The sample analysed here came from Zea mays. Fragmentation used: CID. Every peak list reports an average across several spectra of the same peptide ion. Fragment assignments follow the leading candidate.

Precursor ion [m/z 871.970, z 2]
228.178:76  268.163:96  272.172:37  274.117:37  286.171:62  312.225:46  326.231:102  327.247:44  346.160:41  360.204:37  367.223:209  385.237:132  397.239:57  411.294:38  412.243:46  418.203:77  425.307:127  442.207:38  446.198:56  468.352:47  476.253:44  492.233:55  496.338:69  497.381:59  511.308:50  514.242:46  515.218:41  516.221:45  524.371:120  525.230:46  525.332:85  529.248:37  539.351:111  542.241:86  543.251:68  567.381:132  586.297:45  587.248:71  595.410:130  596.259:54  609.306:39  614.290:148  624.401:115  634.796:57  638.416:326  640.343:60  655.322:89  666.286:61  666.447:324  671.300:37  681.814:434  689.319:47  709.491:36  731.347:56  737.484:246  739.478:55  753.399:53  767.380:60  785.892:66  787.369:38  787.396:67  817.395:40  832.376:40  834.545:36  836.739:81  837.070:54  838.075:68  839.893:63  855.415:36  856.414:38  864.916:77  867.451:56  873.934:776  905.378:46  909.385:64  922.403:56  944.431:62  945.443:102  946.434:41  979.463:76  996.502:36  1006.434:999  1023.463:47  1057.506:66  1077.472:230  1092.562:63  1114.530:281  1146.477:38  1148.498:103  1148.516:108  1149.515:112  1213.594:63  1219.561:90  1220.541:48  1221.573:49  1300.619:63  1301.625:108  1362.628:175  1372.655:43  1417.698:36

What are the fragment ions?
y4 = 596.259, y7 = 909.385, y8 = 1006.434, y9 = 1077.472, y10 = 1148.516, y11 = 1219.561, y13 = 1417.698, b4 = 425.307, b5 = 524.371, b6 = 595.410, b7 = 666.447, b8 = 737.484, b9 = 834.545, y12-H2O = 1300.619, a8 = 709.491, LVV internal = 312.225, LVVV internal = 411.294, y10 M+1 = 1149.515

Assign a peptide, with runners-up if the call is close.
  LLVVVAAAPPTDYEER, secure

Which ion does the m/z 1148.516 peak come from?
The signal at m/z 1148.516 corresponds to y10, namely the last 10 residues (AAPPTDYEER), charge 1+.

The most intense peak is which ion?
m/z 1006.434 is identified as y8, representing the last 8 residues (PPTDYEER), charge 1+.

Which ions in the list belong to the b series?
b4, b5, b6, b7, b8 and b9.

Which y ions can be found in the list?
y4, y7, y8, y9, y10, y11 and y13.